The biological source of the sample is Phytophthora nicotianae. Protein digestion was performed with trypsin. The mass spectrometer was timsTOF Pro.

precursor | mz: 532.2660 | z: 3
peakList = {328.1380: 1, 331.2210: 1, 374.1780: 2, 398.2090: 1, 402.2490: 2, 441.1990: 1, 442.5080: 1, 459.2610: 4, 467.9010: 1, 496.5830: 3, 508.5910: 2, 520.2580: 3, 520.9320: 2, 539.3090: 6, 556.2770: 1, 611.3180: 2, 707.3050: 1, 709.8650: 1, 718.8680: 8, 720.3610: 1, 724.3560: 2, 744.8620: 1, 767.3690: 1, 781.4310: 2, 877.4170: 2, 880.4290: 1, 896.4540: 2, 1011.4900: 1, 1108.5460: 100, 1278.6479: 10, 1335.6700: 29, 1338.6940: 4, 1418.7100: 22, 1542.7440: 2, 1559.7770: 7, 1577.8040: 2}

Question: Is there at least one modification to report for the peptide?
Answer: No, nothing to report.

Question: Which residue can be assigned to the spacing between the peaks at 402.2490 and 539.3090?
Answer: The match is histidine (H): gap 137.0600, residue mass 137.0589.

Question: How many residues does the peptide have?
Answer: Number of residues: 16.

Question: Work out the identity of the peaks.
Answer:
  402.25 y4
  539.31 y5
  781.43 y7
  896.45 y8
  1011.49 y9
  1108.55 y10
  611.32 y11++
  1278.65 y12
  1335.67 y13
  718.87 y14++
  508.59 y15+++
  1418.71 y14-H2O
  709.87 y14-H2O++
  441.20 int(IPDD)
  707.31 int(PDDLEH)

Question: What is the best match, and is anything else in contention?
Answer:
- ASTGGIPDDLEHAVGR [confident, 99%]